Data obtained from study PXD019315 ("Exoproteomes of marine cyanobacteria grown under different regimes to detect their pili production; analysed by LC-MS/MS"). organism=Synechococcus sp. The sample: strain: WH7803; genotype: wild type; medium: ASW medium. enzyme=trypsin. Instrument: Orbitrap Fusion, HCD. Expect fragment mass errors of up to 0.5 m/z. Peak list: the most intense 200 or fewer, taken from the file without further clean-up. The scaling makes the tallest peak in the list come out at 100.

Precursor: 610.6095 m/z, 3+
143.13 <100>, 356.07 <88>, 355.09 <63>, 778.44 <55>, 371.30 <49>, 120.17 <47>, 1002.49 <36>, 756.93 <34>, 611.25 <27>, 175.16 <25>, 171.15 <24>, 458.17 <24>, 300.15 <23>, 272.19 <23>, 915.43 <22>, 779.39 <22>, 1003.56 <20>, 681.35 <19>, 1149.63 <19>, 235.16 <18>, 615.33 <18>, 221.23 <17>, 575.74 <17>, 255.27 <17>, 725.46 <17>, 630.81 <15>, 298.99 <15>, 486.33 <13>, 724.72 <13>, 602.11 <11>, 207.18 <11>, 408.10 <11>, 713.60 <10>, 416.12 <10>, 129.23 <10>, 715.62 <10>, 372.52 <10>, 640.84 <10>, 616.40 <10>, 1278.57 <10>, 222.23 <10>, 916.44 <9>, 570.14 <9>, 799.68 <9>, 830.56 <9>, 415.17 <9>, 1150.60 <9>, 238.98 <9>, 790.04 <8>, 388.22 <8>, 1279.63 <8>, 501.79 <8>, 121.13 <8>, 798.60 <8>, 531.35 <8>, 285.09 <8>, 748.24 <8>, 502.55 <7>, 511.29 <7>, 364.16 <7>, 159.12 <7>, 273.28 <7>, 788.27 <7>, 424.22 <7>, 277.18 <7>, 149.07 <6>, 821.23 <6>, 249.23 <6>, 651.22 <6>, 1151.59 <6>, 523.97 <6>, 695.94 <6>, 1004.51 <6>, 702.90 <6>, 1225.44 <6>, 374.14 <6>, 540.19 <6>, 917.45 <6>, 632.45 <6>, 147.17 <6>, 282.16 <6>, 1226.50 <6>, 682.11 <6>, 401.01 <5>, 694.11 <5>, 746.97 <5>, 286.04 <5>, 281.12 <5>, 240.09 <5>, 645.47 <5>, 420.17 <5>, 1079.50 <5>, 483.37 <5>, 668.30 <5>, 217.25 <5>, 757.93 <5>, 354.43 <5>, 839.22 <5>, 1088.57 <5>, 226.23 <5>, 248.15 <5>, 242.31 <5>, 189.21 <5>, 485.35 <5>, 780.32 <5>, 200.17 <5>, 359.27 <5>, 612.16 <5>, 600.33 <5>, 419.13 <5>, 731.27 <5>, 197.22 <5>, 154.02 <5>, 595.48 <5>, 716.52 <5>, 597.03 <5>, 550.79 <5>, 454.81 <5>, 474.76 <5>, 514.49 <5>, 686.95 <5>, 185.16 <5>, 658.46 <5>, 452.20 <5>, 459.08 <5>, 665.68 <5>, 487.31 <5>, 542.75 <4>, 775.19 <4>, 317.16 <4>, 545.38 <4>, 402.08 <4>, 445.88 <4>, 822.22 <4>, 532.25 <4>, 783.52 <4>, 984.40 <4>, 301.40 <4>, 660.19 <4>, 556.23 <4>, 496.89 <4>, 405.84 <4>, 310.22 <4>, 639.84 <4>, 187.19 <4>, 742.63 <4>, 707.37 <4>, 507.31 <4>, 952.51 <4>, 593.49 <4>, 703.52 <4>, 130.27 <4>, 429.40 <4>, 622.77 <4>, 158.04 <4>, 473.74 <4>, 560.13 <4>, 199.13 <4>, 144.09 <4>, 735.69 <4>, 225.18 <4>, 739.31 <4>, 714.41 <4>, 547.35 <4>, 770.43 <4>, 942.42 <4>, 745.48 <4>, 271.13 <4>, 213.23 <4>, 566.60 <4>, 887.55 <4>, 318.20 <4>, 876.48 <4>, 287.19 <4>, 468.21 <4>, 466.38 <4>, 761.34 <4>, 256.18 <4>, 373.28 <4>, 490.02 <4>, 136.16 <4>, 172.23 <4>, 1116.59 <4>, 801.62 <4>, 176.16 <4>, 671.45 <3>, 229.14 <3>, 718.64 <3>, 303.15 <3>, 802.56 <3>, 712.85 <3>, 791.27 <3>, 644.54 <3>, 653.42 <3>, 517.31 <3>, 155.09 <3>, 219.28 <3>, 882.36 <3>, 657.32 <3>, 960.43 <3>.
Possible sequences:
- GIFSM[Oxidation]EFSHYEDVPR, almost certain
Formula: C82H116N20O26S
Bond coverage: 12 of 14
Fragment annotation:
| m/z | ion |
|---|---|
| 143.13 | a2 |
| 778.44 | y6 |
| 371.30 | y3 |
| 120.17 | immonium F |
| 1002.49 | y8 |
| 756.93 | y12++ |
| 175.16 | y1 |
| 171.15 | b2 |
| 458.17 | y7++ or b8++ |
| 272.19 | y2 |
| 915.43 | y7 or b8 |
| 779.39 | y6 iso1 |
| 1003.56 | y8 iso1 |
| 681.35 | b6 |
| 1149.63 | y9 |
| 615.33 | y5 |
| 575.74 | y9++ |
| 630.81 | y10-H2O++ |
| 486.33 | y4 |
| 713.60 | y11++ |
| 1278.57 | y10 |
| 830.56 | y13++ |
| 1150.60 | y9 iso1 |
| 1279.63 | y10 iso1 |
| 501.79 | y8++ |
| 487.31 | y4 iso1 |
| 136.16 | immonium Y |